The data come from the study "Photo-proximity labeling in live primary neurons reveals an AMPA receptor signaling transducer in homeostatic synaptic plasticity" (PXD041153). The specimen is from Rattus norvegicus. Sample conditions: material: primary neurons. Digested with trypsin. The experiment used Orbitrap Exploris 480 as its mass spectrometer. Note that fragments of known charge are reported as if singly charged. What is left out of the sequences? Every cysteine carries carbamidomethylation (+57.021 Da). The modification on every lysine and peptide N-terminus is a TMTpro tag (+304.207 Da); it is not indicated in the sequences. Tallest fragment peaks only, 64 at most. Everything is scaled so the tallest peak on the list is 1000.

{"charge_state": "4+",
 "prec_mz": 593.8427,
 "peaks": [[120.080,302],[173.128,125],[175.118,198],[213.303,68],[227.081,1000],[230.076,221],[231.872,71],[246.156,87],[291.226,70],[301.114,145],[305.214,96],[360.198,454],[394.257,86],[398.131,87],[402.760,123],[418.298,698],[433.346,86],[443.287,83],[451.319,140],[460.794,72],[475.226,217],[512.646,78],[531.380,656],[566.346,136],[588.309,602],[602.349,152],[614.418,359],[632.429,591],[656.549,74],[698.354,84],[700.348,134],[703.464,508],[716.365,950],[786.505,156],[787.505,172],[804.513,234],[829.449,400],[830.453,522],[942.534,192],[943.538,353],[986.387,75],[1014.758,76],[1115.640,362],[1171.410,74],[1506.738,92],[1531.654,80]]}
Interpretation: ILTATVDNANILLQIDNAR
Posterior probability: 0.99
Modified residues: only the fixed ones | Precursor error: +0.9 ppm | Bond coverage: 13 of 18 | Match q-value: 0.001 | Protein's organism: Homo sapiens | Measured neutral mass: 2371.342 Da | Order taken from the database: V6-I11
Fragment assignments: 175.118 y1 | 230.076 internal DN | 246.156 y2 | 301.114 internal DNA | 305.214 cleaved tag | 360.198 y3 | 418.298 b1 | 475.226 y4 | 531.380 b2 | 588.309 y5 | 614.418 b3-H2O | 632.429 b3 | 698.354 y6-H2O | 703.464 b4 | 716.365 y6 | 786.505 b5-H2O | 804.513 b5 | 829.449 y7 | 942.534 y8